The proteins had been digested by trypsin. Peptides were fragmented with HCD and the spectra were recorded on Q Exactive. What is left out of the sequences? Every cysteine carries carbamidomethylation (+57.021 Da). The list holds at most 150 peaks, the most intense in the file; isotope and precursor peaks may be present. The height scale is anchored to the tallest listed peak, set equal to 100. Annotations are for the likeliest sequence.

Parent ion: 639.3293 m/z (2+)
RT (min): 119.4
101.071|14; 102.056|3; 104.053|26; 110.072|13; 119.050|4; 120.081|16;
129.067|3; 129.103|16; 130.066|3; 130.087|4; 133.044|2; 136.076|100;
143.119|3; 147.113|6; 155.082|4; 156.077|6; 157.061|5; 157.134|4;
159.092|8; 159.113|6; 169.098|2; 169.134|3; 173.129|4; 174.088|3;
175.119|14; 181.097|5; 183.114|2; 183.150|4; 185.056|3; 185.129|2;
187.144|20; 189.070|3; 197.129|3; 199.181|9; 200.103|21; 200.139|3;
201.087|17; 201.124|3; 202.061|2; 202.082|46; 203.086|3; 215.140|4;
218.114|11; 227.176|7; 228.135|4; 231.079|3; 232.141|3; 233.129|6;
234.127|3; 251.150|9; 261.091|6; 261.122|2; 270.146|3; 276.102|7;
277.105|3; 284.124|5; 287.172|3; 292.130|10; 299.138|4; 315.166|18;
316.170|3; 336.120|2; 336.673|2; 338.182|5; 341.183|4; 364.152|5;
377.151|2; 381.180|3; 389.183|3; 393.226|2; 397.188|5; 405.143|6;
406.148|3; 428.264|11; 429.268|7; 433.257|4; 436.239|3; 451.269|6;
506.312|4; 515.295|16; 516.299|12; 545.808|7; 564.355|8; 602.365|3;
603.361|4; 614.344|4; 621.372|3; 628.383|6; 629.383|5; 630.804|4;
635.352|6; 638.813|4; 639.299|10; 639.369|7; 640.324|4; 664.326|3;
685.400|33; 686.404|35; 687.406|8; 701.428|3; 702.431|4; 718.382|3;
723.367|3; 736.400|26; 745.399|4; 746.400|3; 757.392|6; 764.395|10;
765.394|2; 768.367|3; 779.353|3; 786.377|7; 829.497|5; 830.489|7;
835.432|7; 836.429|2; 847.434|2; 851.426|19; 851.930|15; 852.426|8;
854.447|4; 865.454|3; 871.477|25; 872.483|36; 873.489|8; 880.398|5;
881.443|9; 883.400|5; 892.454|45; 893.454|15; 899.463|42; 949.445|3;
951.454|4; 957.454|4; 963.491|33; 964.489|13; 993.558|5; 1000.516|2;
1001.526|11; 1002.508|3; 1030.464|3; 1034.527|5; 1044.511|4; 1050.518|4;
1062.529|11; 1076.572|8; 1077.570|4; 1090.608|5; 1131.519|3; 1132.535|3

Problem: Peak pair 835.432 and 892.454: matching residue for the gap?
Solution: The peaks are 57.022 apart, matching glycine (G) with residue mass 57.021.

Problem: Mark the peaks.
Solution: 175.119 = y1, 393.226 = y3, 506.312 = y4, 635.352 = y5, 764.395 = y6, 835.432 = y7, 892.454 = y8, 963.491 = y9, 1076.572 = y10, 202.082 = b2, 315.166 = b3, 185.056 = b2-NH3, 174.088 = a2, 287.172 = a3, 200.103 = internal-AGA, 102.056 = imm(E), 120.081 = imm(F), 203.086 = b2 iso1, 316.170 = b3 iso1, 765.394 = y6 iso1, 836.429 = y7 iso1, 893.454 = y8 iso1, 964.489 = y9 iso1, 1077.570 = y10 iso1

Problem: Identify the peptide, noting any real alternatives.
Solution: SNLAGAEELFAR (99%)
Probable co-eluting peptide: SGMEWGLSPVGR [z=2] - 232.141 = y2, 276.102 = b3, 405.143 = b4, 428.264 = y4, 515.295 = y5, 685.400 = y7, 871.477 = y8, 1000.516 = y9